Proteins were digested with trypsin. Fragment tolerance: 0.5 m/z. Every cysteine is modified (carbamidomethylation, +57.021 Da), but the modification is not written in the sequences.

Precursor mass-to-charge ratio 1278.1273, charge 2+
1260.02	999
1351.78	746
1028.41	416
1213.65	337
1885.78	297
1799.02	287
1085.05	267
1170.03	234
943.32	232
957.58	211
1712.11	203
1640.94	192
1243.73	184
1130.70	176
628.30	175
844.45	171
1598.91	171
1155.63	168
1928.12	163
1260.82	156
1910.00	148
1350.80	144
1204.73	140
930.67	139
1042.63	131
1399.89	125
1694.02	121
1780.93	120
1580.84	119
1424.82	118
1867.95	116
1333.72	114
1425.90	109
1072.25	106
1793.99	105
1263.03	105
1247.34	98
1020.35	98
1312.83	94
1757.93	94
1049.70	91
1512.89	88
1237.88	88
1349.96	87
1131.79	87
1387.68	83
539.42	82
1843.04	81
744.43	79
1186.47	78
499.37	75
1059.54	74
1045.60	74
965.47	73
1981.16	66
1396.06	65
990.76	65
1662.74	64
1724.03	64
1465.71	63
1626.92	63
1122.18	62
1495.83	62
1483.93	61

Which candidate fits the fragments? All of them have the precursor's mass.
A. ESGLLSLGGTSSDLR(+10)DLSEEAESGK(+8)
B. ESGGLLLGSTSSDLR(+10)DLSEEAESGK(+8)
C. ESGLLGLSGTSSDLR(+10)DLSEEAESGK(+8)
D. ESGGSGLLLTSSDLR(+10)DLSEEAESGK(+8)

Pick C, ESGLLGLSGTSSDLR(+10)DLSEEAESGK(+8). Matched b and y ions: 17 for A, 17 for B, 19 for C and 15 for D.

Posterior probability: 0.99
Fragment assignments: y12 at 1351.78 | y20^2 at 1028.41 | y24^2 at 1213.65 | y18 at 1885.78 | y17 or b18 at 1799.02 | y21^2 at 1085.05 | y9 at 957.58 | b17 at 1712.11 | y15 at 1640.94 | y6 at 628.30 | y8 at 844.45 | b16 at 1598.91 | b19 at 1928.12 | b19-H2O at 1910.00 | b13 at 1204.73 | b17-H2O at 1694.02 | b18-H2O or y17-H2O at 1780.93 | b16-H2O at 1580.84 | y18-H2O at 1867.95 | y12-H2O at 1333.72 | b6-H2O at 539.42 | b13-H2O at 1186.47 | y5 at 499.37 | y19-H2O at 1981.16 | y16-H2O at 1724.03 | b15-H2O at 1465.71 | b15 at 1483.93